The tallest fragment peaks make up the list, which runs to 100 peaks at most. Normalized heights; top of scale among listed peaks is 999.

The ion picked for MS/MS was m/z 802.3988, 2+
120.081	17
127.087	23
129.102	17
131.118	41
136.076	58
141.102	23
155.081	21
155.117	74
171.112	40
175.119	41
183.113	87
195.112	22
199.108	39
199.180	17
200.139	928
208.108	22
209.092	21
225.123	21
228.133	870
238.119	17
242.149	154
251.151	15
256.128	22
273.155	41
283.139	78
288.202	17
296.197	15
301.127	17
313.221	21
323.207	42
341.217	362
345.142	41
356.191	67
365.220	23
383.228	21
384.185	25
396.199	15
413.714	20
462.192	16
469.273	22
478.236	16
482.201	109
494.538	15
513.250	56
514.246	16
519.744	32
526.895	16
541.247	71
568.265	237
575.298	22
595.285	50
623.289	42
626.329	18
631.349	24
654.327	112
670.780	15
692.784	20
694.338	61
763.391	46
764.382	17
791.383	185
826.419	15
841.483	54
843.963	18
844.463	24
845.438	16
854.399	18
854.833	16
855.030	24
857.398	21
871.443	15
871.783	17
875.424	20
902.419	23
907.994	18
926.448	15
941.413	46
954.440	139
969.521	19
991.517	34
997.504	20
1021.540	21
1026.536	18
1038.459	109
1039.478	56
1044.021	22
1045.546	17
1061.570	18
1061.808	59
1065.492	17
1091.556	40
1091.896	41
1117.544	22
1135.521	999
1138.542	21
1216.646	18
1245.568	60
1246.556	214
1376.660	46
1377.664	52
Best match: NIIQPPSC(cam)VLHYY - confident
PTMs: carbamidomethylation on C8; Error: -2.1 ppm; Bond coverage: 8 of 12; Stretches of unproven order: N1-I2, S7-V9
Peak labels: 136.076 = Y immonium, 195.112 = int. PP, 200.139 = a(2), 228.133 = b(2), 242.149 = int. IQ, 251.151 = int. LH, 301.127 = int. HY, 313.221 = a(3), 323.207 = b(3)-18, 341.217 = b(3), 345.142 = y(2), 469.273 = b(4), 482.201 = y(3), 519.744 = y(8)^2, 568.265 = y(9)^2, 595.285 = y(4), 623.289 = y(10)-18^2, 654.327 = int. PPSC(cam)VL, 941.413 = y(7), 1038.459 = y(8), 1135.521 = y(9), 1245.568 = y(10)-18, 1246.556 = y(10)-17, 1376.660 = y(11), 1377.664 = y(11) 13C

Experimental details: Organism: Homo sapiens. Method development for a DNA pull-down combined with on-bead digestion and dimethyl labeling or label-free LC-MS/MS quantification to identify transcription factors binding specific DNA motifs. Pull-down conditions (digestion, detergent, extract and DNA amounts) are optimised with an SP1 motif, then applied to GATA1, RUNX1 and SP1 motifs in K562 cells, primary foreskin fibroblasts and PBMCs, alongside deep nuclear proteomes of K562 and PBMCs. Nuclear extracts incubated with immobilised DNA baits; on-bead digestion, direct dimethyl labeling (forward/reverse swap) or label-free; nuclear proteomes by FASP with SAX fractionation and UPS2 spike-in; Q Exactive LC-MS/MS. Frag. method: HCD.